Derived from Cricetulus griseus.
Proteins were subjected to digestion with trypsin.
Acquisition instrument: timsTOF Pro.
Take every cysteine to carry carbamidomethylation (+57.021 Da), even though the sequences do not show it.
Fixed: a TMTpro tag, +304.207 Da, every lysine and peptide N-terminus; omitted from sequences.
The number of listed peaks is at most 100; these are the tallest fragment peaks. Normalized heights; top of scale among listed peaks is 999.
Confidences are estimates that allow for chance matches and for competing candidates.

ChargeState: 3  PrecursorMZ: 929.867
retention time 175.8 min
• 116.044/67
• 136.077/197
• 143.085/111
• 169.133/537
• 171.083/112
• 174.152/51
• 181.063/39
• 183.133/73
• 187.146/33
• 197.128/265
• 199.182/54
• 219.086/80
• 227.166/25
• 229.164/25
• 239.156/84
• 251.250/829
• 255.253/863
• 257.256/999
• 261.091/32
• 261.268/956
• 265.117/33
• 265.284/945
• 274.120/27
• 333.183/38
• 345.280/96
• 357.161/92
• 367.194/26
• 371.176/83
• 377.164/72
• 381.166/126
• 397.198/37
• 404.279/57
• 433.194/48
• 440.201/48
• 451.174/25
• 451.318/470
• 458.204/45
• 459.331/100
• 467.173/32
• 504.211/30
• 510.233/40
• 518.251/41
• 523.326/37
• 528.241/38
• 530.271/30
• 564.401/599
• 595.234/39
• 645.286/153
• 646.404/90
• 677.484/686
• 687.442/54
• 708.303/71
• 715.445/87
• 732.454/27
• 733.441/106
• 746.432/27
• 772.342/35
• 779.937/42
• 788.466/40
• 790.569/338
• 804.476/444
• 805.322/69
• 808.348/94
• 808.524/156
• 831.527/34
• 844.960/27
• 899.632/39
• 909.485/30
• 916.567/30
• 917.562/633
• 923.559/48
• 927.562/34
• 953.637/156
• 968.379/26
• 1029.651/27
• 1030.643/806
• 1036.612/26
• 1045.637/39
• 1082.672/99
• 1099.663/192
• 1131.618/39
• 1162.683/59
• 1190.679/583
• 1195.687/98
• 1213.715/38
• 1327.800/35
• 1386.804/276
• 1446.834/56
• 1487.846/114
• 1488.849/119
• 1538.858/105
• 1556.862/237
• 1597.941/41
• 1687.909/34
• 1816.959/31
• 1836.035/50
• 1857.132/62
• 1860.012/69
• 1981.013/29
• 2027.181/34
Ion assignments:
mz,ion
451.318,y1 +K
564.401,y2 +L
677.484,y3 +L
790.569,y4 +I
953.637,y5 +Y
1082.672,y6 +E
1213.715,y7 +M
404.279,b1 +V
646.404,b3 +LE
733.441,b4 +S
804.476,b5 +A
917.562,b6 +L
1030.643,b7 +L
1190.679,b8 +C
1386.804,b10 +PV
1487.846,b11 +T
1195.687,y7-18
1556.862,b12-18
1687.909,b13-18
1816.959,b14-18
1162.683,a8
357.161,internal CPV
371.176,internal LCP
458.204,internal CPVT
645.286,internal PVTSME
136.077,imm(Y)
1488.849,b11 isotope
Putative IDs:
1. VLESALLCPVTSMEYILLK: 99%
Modifications: only the fixed ones
Matched intensity: 43%
Observed mass: 2786.579 Da